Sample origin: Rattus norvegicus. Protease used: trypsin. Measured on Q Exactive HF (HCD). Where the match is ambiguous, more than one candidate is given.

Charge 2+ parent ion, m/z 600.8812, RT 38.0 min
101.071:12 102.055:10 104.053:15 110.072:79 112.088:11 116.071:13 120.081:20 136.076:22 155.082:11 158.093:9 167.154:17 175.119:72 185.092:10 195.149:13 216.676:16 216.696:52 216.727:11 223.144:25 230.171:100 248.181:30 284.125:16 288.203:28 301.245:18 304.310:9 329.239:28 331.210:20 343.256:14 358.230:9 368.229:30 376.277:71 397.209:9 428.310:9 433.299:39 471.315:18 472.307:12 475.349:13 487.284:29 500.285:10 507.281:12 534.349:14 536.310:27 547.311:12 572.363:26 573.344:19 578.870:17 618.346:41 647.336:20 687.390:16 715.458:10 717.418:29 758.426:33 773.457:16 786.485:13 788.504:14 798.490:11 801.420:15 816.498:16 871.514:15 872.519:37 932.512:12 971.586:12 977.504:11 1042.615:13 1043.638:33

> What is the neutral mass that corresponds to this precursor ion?
A neutral mass of 1199.748 Da follows from (m/z − 1.00728) × 2.

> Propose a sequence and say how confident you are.
[+229.1629]-VVSLSTPIR, confident

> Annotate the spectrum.
112.088 [immonium R-NH3], 158.093 [y1-NH3], 175.119 [y1], 230.171 [intact tag], 288.203 [y2], 301.245 [a1], 329.239 [b1], 368.229 [y3-NH3], 428.310 [b2], 573.344 [y5], 715.458 [b5], 773.457 [y7], 788.504 [a6], 798.490 [b6-H2O], 816.498 [b6], 872.519 [y8]
Probable co-eluting peptide: [+229.1629]-SMVAVMDSDTTGK[+229.1629] [z=3] - 376.277 [y1], 433.299 [y2], 534.349 [y3], 547.311 [b3], 618.346 [b4], 717.418 [b5]